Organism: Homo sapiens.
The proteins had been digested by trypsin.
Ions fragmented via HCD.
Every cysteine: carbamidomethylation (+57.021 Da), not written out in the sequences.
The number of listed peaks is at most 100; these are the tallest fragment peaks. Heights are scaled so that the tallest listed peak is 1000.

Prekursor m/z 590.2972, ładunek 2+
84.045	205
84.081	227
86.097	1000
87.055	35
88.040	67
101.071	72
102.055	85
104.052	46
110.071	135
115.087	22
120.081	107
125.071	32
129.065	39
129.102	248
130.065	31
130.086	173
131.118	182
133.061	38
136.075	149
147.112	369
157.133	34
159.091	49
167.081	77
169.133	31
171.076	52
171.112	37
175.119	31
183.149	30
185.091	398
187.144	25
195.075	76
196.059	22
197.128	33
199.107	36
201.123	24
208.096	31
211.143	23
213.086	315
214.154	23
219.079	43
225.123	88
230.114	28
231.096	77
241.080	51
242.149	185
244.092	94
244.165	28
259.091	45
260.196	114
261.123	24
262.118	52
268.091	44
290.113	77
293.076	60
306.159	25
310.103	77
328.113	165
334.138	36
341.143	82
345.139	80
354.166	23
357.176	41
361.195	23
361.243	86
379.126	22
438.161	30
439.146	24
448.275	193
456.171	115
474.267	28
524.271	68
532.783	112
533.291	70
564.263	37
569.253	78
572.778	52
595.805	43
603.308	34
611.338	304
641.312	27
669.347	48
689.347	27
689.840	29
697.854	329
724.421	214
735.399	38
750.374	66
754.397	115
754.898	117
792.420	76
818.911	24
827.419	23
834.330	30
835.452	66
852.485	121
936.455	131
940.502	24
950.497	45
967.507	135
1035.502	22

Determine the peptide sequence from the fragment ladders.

With a charge of 2+, the precursor at m/z 590.2972 amounts to 1178.580 Da as a neutral molecule.

Series: y; read from: C-terminus; start: water plus a proton (19.018):
y1 147.112: +128.094 = K
y2 260.196: +113.084 = L/I
y3 361.243: +101.047 = T
y4 448.275: +87.032 = S
y5 611.338: +163.063 = Y
y6 724.421: +113.083 = L/I
y7 852.485: +128.064 = Q
y8 967.507: +115.022 = D
Delta mass, final y ion to intact peptide (MH+): 212.08 = a mass that would fit D + P

Reading from the N-terminal end, the b series starts at a proton (1.007):
b2 213.086: +212.079 = a mass that would fit D + P
b3 328.113: +115.027 = D
b4 456.171: +128.058 = Q
b5 569.253: +113.082 = L/I

That gives (212.079 Da)DQLYSTLK; these steps do not settle the rest. Any L could be I.

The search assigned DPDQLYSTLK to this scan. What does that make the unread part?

- DP: calculated 212.080, observed 212.079
Calculated mass 1178.582 Da; observed 1178.580 Da.

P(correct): 99%
Labelled peaks: y(1) (147.112); y(2) (260.196); y(3) (361.243); y(4) (448.275); y(5) (611.338); y(6) (724.421); y(7) (852.485); y(8) (967.507); y(9)^2 (532.783); b(2) (213.086); b(3) (328.113); b(4) (456.171); b(5) (569.253); y(1)-18 (129.102); y(1)-17 (130.086); y(7)-17 (835.452); y(9)-17^2 (524.271); b(2)-18 (195.075); b(3)-18 (310.103); b(4)-18 (438.161); b(4)-17 (439.146); a(1) (88.040); a(2) (185.091); int DQ (244.092); int PDQ (341.143); int DQL (357.176); Imm-Q-17 (84.045); Imm-K-17 (84.081); Imm-L/I (86.097); Imm-Q (101.071); Imm-Y (136.075)
Likely co-fragmented peptide: LQWFEQQAK, charge 2, m/z 589.30; its peaks: b(2) (242.149); y(4) (474.267); y(5) (603.308); y(6) (750.374); y(7) (936.455)